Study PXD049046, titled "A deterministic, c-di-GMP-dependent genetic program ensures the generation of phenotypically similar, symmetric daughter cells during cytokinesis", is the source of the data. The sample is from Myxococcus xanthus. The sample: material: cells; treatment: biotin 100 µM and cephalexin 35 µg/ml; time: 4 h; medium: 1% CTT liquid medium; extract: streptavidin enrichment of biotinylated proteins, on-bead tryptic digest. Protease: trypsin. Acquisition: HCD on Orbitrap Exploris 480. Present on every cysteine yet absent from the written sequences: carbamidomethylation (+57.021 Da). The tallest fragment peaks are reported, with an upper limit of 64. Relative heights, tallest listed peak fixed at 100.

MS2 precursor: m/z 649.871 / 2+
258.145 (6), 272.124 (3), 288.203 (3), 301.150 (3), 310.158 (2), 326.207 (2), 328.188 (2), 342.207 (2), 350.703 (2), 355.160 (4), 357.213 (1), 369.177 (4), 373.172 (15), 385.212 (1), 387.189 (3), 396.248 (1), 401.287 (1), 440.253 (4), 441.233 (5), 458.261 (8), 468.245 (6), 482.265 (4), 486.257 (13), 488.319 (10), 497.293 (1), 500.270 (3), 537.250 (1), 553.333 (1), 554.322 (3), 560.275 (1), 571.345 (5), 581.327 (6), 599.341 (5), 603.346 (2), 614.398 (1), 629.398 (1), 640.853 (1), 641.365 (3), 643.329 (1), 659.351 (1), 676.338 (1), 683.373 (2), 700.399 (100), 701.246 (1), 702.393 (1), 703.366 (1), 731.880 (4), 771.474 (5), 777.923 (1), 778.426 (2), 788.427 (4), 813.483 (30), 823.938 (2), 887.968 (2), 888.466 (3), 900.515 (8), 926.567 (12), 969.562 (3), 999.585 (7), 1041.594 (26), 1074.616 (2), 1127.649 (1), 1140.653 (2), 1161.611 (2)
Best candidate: TGVDLLPDTVLR - high
Mods: none; Elemental formula: C57H99N15O19; Calculated monoisotopic mass: 1297.7242 Da; Share of listed intensity explained: 72%; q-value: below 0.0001; From protein: 4-hydroxy-tetrahydrodipicolinate synthase (dapA, A0AAE6G4J3); Order not fixed by the main ion series: T1-G2, T9-V10, L11-R12
Fragment matches: 700.399: y6; 813.483: y7; 1041.594: y9; 373.172: b4; 486.257: b5; 926.567: y8; 488.319: y4; 458.261: a5; 258.145: b3; 468.245: b5-H2O; 581.327: b6-H2O; 599.341: b6; 571.345: a6; 355.160: b4-H2O; 272.124: internal GVD; 288.203: y2; 328.188: internal VDL; 350.703: y6^2; 603.346: y5; 683.373: y6-NH3; 1140.653: y10